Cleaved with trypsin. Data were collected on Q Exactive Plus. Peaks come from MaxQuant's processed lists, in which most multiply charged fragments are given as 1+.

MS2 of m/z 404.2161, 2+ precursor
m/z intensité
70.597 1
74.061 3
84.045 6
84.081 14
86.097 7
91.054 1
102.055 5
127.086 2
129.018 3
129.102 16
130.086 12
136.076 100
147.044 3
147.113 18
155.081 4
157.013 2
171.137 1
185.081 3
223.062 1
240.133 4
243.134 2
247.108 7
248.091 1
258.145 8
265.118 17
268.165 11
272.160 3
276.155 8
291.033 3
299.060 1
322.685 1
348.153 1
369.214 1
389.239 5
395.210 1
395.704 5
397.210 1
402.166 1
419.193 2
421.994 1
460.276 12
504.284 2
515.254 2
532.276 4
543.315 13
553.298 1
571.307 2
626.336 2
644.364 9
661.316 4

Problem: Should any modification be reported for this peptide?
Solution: Yes. Present: oxidation on M1.

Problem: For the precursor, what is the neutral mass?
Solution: Mass (neutral) 806.418 Da, computed as (m/z − 1.00728) × 2.

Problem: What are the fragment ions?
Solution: 84.045: Imm-E-H2O; 84.081: Imm-K-NH3; 86.097: Imm-L/I; 102.055: Imm-E; 129.102: y1-H2O+; 130.086: y1-NH3+; 147.113: y1+; 258.145: y2-H2O+; 272.160: internal LSA; 276.155: y2+; 348.153: b3+; 389.239: y3+; 395.210: prec-H2O++; 395.704: prec-NH3++; 419.193: b4+; 460.276: y4+; 504.284: a5+; 532.276: b5+; 661.316: b6+

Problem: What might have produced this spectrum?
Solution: M[+15.9949]LSALEK
Est. probability: 95%

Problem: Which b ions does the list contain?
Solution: b3, b4, b5 and b6.